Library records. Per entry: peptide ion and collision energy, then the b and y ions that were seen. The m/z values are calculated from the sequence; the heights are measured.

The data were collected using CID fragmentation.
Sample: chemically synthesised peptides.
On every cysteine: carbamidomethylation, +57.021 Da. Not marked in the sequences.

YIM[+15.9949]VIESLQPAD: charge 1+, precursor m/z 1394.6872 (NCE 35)
424.190 = 2 = b(3)+ / 523.258 = 4 = b(4)+ / 636.343 = 7 = b(5)+ / 759.352 = 2 = y(7)+ / 765.385 = 14 = b(6)+ / 852.417 = 19 = b(7)+ / 965.501 = 66 = b(8)+ / 1093.560 = 100 = b(9)+ / 1190.613 = 2 = b(10)+ / 1261.650 = 12 = b(11)+

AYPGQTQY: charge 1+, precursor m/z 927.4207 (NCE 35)
517.241 = 1 = b(5)+ / 618.288 = 2 = b(6)+ / 693.320 = 100 = y(6)+ / 746.347 = 6 = b(7)+

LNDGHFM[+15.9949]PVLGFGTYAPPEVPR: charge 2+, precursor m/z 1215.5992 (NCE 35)
537.242 = 7 = b(5)+ / 597.336 = 7 = y(5)+ / 684.310 = 21 = b(6)+ / 694.388 = 97 = y(6)+ / 765.425 = 28 = y(7)+ / 831.345 = 31 = b(7)+ / 928.398 = 14 = b(8)+ / 1016.011 = 10 = y(18)++ / 1027.467 = 17 = b(9)+ / 1029.536 = 7 = y(9)+ /
1044.522 = 34 = y(19)++ / 1086.558 = 34 = y(10)+ / 1102.036 = 10 = y(20)++ / 1140.551 = 28 = b(10)+ / 1159.057 = 3 = y(21)++ / 1197.572 = 48 = b(11)+ / 1233.626 = 17 = y(11)+ / 1290.648 = 66 = y(12)+ / 1344.641 = 10 = b(12)+ / 1401.662 = 3 = b(13)+ /
1403.732 = 34 = y(13)+ / 1502.800 = 7 = y(14)+ / 1599.853 = 100 = y(15)+ / 1665.773 = 10 = b(15)+ / 1736.810 = 48 = b(16)+ / 1746.888 = 17 = y(16)+ / 1893.957 = 10 = y(17)+